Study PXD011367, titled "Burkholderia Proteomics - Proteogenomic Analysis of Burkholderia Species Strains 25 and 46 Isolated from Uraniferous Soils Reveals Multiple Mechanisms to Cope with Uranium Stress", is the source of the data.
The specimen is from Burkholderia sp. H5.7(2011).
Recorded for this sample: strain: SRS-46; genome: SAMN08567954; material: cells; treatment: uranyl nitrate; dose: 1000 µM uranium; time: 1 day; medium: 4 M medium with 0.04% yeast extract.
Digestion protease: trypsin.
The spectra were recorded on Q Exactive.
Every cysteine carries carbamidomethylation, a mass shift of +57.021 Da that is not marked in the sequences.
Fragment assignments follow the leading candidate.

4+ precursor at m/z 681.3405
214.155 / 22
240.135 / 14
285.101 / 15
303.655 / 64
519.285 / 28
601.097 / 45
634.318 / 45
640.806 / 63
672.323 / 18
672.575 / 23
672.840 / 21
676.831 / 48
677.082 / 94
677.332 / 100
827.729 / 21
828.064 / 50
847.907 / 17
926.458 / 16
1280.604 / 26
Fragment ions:
mz,ion
519.285,y4+
634.318,y5+
1280.604,y11+
640.806,y11++
926.458,y17++
827.729,y23+++
847.907,b17-NH3++
214.155,a2+
676.831,precursor-H2O++++
677.082,precursor-NH3++++
677.332,precursor-NH3++++ M+1
828.064,y23+++ M+1
Peptide: QIGEEKADGTGVEKPGDYTLDEKSR
Estimated confidence: tentative, 60%